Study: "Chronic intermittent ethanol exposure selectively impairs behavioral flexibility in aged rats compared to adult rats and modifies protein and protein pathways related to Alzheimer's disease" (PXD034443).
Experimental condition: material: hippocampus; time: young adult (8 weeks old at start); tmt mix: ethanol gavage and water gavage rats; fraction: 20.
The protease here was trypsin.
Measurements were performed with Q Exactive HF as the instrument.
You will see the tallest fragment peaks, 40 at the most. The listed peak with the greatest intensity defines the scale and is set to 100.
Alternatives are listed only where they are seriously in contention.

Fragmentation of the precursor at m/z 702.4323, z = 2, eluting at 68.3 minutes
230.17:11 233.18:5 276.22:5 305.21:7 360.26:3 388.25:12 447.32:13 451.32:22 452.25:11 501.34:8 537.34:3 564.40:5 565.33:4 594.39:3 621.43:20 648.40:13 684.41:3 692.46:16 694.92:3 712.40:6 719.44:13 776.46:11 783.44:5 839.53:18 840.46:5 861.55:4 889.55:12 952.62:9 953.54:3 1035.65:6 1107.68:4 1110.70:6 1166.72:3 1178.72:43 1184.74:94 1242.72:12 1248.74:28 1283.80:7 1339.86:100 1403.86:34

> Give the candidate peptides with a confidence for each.
#1 [+304.2071]-M[+15.9949]IFAGIK[+304.2071] (confidence 99%)

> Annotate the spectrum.
305.21 -> tag ion, 451.32 -> y1+, 452.25 -> b1+, 501.34 -> b2-CH4SO+, 537.34 -> a2+, 564.40 -> y2+, 565.33 -> b2+, 621.43 -> y3+, 648.40 -> b3-CH4SO+, 684.41 -> a3+, 692.46 -> y4+, 712.40 -> b3+, 719.44 -> b4-CH4SO+, 776.46 -> b5-CH4SO+, 783.44 -> b4+, 839.53 -> y5+, 840.46 -> b5+, 889.55 -> b6-CH4SO+, 952.62 -> y6+, 953.54 -> b6+, 1403.86 -> precursor+

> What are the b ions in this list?
b1, b2, b3, b4, b5 and b6.